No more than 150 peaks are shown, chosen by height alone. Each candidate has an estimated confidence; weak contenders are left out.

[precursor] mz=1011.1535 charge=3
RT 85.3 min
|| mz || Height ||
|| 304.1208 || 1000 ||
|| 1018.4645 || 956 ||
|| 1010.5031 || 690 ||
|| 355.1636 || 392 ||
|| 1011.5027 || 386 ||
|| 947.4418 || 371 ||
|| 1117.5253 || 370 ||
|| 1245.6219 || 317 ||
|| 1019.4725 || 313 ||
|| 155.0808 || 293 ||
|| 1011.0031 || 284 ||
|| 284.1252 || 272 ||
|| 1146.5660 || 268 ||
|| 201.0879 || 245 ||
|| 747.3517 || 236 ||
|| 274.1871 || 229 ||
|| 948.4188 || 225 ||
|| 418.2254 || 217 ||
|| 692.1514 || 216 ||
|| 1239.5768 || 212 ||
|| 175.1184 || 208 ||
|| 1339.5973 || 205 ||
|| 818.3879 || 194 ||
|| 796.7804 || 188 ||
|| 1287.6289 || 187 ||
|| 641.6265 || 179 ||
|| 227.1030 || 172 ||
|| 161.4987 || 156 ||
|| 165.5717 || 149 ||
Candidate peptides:
  GPEAQAESAAARAELEYGLVAEAEAEAAEK: strong
Molecular formula: C128H203N35O50
Share of listed intensity explained: 51%
From protein: Pro-opiomelanocortin (POMC, P01190)
Position in protein: 184-213
Matched peaks:
ion	m/z
y4	418.23
y7	747.35
y8	818.39
y9	947.44
y10	1018.46
y11	1117.53
y13	1287.63
y24 2+	1239.58
b2	155.08
b3	284.13
b4	355.16
b14	1339.60
internal-EA	201.09
internal-PE	227.10
y10 iso1	1019.47

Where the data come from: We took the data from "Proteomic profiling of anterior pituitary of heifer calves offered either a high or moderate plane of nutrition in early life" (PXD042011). In terms of species, the sample is from Bos taurus. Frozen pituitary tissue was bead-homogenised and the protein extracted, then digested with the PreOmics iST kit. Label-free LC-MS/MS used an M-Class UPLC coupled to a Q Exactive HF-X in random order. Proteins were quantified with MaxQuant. Recorded for this sample: material: anterior pituitary; time: 21 weeks of age. The peptides result from digestion with trypsin. The experiment used HCD for fragmentation.